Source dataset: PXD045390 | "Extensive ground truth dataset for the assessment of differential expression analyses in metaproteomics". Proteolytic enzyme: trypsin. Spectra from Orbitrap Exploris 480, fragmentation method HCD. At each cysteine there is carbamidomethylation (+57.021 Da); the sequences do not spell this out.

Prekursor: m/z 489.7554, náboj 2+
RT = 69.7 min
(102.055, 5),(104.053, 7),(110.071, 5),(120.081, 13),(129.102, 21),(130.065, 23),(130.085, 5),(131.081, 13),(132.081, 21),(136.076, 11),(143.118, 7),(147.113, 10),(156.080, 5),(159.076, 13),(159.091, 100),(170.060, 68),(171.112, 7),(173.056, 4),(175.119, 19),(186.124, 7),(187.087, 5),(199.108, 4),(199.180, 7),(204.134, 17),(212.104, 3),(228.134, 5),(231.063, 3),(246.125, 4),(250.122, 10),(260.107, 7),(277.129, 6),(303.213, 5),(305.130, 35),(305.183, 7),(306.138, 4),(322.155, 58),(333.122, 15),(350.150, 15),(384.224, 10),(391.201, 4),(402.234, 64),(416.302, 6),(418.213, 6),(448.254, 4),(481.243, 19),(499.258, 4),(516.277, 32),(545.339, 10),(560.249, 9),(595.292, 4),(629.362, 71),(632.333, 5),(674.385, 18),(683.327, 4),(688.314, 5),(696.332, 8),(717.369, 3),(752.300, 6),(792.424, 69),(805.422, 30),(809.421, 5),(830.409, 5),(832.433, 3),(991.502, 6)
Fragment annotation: 147.113 = y1 +K, 204.134 = y2 +G, 305.183 = y3 +T, 402.234 = y4 +P, 516.277 = y5 +N, 629.362 = y6 +I, 792.424 = y7 +Y, 350.150 = b2 +WY, 129.102 = y1-H2O, 130.085 = y1-NH3, 186.124 = y2-H2O, 384.224 = y4-H2O, 560.249 = b4-NH3, 322.155 = a2, 481.243 = prec-NH3(2+), 171.112 = internal PT-CO, 199.108 = internal PT, 212.104 = internal NP, 228.134 = internal IN, 136.076 = Imm-Y, 159.091 = Imm-W
Match: WYINPTGK, very strong, 99%
PTMs: none
Calculated monoisotopic mass: 977.4971 Da
Precursor error: -0.8 ppm
Explained intensity: 55%
Cleavages seen: 7 of 7
Stretches of unproven order: none
Likely also present: TGDDSWMEEIKR, 3+, precursor 489.56. Ions: 159.076 = b2, 175.119 = y1, 303.213 = y2, 545.339 = y4, 674.385 = y5, 805.422 = y6, 991.502 = y7